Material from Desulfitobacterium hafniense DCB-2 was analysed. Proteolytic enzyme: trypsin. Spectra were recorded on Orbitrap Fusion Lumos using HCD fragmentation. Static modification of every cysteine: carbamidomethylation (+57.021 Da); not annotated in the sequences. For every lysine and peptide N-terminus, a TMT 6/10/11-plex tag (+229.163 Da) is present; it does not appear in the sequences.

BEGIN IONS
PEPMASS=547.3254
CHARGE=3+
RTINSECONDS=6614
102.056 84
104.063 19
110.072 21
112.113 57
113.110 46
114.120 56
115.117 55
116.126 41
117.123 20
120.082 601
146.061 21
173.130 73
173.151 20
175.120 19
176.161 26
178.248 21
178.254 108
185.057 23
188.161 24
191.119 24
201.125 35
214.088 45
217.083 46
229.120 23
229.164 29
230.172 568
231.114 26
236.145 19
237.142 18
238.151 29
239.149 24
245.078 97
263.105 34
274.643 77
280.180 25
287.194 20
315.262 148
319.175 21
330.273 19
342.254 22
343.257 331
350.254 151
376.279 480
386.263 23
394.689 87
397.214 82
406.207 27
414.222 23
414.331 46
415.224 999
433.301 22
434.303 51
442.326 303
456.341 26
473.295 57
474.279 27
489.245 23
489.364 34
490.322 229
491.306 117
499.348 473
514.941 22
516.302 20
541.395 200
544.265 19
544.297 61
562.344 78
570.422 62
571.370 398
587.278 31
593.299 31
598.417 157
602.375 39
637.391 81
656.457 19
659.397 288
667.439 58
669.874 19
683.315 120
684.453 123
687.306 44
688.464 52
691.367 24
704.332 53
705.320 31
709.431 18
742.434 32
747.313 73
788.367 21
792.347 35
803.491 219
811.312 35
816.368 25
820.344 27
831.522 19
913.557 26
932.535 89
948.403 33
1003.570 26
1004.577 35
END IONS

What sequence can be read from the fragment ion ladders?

For the precursor at m/z 547.3254 in charge state 3+, the neutral mass is 1638.954 Da.

Reading from the C-terminal end, the y series starts at water plus a proton (19.018):
y1 376.279: +357.261 = K(+229.16)
y2 490.322: +114.043 = N
y3 637.391: +147.069 = F
From the last y ion to the whole peptide (MH+): 1002.57 = a gap that this step does not resolve

b series (read from the N-terminus; start 1.007, a proton):
b1 343.257: +342.250 = L/I with the terminal +229.16
b2 442.326: +99.069 = V
b3 541.395: +99.069 = V
b4 688.464: +147.069 = F
b5 803.491: +115.027 = D
b6 932.535: +129.044 = E
b7 1003.570: +71.035 = A
Gap between the last b ion and the whole peptide (MH+, less water): 618.38 = a gap that this step does not resolve

The peptide assignment is LVVFDEAFNK, for which the calculated mass is 1638.939 Da. These steps cannot tell L from I.

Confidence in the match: 99%
Marked peaks:
102.056: E immonium
120.082: F immonium
230.172: intact tag
315.262: a1
343.257: b1
376.279: y1
414.331: a2
442.326: b2
473.295: y2-NH3
490.322: y2
541.395: b3
637.391: y3
688.464: b4
803.491: b5
932.535: b6
1003.570: b7